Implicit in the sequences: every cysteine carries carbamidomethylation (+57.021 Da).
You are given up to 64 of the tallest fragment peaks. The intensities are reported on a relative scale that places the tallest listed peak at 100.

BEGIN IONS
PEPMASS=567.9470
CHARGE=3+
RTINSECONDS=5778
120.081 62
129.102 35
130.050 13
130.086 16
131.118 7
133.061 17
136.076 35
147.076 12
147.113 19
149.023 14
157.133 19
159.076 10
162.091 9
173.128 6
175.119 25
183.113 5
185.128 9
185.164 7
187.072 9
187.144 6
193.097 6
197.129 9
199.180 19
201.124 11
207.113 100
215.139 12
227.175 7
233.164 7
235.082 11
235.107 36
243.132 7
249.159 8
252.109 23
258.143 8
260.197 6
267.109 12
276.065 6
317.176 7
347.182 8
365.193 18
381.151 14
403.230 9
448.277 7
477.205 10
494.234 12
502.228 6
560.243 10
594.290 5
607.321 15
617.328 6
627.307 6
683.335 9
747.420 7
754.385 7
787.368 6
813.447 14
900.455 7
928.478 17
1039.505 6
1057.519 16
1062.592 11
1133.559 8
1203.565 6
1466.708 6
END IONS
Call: DCLNHPAFGEISTLK
Confidence: 0.90
Modified residues: only the fixed ones | Theoretical neutral mass: 1700.8192 Da | Share of listed intensity explained: 19% | Backbone bonds with an ion: 6 of 14 | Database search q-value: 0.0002 | Protein's organism: Schistosoma mansoni | Neutral mass: 1700.819 Da | Residues the ladder does not order: D1-C2, L3-H5, P6-F8, G9-I11, S12-T13
Interpreted peaks: immonium F at 120.081 | y1-H2O+ at 129.102 | y1+ at 147.113 | y1-NH3+ at 130.086 | y10+ at 1062.592 | y7+ at 747.420 | y4+ at 448.277 | b2+ at 276.065 | y2+ at 260.197

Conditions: Organism(s): Schistosoma mansoni. Conditions of this sample: material: male head; time: adult, 45 days after mouse infection; sex: male. For digestion, trypsin was used.